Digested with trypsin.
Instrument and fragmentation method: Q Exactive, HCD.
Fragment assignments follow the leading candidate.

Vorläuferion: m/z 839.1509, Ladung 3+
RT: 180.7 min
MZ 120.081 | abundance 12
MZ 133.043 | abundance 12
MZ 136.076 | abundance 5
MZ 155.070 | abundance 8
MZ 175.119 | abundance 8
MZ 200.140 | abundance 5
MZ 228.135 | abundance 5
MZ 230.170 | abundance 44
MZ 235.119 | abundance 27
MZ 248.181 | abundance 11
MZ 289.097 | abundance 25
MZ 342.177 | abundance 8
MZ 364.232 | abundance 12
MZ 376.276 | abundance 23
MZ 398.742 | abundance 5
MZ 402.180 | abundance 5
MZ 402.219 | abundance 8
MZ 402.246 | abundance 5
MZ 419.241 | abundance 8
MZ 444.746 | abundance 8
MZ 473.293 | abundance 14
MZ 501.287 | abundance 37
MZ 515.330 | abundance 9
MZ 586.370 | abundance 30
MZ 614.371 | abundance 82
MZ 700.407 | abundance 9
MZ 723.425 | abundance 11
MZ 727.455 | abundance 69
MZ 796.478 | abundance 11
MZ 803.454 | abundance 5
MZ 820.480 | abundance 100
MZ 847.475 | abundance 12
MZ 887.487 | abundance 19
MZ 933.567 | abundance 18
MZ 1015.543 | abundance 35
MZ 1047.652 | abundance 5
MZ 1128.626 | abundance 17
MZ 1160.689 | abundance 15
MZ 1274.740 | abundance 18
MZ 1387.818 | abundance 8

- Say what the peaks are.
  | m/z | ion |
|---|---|
| 175.12 | y1 |
| 402.25 | y3 |
| 515.33 | y4 |
| 586.37 | y5 |
| 723.43 | y6 |
| 820.48 | y7 |
| 933.57 | y8 |
| 1160.69 | y10 |
| 1274.74 | y11 |
| 1387.82 | y12 |
| 402.22 | b2 |
| 501.29 | b3 |
| 614.37 | b4 |
| 727.46 | b5 |
| 887.49 | b6 |
| 1015.54 | b7 |
| 1128.63 | b8 |
| 803.45 | y7-NH3 |
| 473.29 | a3 |
| 200.14 | int LN-CO |
| 228.14 | int LN |
| 235.12 | int PH |
| 289.10 | int C[+57.0215]Q |
| 342.18 | int LNN |
| 402.18 | int LC[+57.0215]Q |
| 419.24 | int LPHA |
| 133.04 | C(cam) immonium |
| 230.17 | cleaved tag |

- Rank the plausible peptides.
  [+229.1629]-DGVLLC[+57.0215]QLLNNLLPHAINLR
Match confidence: 0.99